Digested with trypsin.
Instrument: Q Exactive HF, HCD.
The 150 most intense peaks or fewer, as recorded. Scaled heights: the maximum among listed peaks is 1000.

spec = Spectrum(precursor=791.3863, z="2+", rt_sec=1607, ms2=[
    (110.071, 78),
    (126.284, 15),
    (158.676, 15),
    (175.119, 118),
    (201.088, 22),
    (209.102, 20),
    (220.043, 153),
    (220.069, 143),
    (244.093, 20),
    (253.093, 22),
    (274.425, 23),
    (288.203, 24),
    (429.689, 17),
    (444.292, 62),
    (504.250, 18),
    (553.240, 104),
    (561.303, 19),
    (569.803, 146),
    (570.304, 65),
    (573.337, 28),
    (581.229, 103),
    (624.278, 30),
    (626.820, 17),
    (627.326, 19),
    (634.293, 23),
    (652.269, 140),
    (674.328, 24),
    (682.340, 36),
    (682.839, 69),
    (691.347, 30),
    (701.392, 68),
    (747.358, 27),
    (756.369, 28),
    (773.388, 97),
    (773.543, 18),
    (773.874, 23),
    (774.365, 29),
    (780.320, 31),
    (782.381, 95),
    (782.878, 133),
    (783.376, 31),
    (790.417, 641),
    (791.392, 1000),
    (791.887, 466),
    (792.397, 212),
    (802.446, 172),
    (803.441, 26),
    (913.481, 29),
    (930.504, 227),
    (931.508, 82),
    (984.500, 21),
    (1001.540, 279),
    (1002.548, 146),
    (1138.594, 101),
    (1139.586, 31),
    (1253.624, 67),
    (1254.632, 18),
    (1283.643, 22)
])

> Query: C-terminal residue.
R = arginine.

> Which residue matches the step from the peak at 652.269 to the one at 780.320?
Between the peaks lies a gap of 128.051, matching glutamine (Q), for which the residue mass is 128.059.

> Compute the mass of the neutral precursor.
Computed: 1580.758 Da. Method: (m/z − 1.00728) × 2.

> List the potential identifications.
  AEQDHAQTQEK[Formyl]LR (probable)

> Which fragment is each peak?
  175.119 y1 +R
  288.203 y2 +L
  444.292 y3 +K[Formyl]
  573.337 y4 +E
  701.392 y5 +Q
  802.446 y6 +T
  930.504 y7 +Q
  1001.540 y8 +A
  1138.594 y9 +H
  569.803 y9++
  1253.624 y10 +D
  691.347 y11++ +Q
  201.088 b2 +AE
  581.229 b5 +QDH
  652.269 b6 +A
  780.320 b7 +Q
  913.481 y7-NH3
  984.500 y8-NH3
  682.340 y11-H2O++
  682.839 y11-NH3++
  747.358 y12-NH3++
  553.240 a5
  624.278 a6
  782.381 precursor-H2O++
  782.878 precursor-NH3++
  209.102 internal HA
  244.093 internal QD
  253.093 internal DH
  110.071 H immonium
  570.304 y9++ 13C
  783.376 precursor-NH3++ 13C
  931.508 y7 13C
  1002.548 y8 13C
  1254.632 y10 13C

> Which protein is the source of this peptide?
Myosin heavy chain, muscle (Mhc, P05661), residues 1770 to 1782; the same sequence is also encoded elsewhere (other genes: 1).

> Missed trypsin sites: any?
Missed sites: 0.

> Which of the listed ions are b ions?
b2, b5, b6 and b7.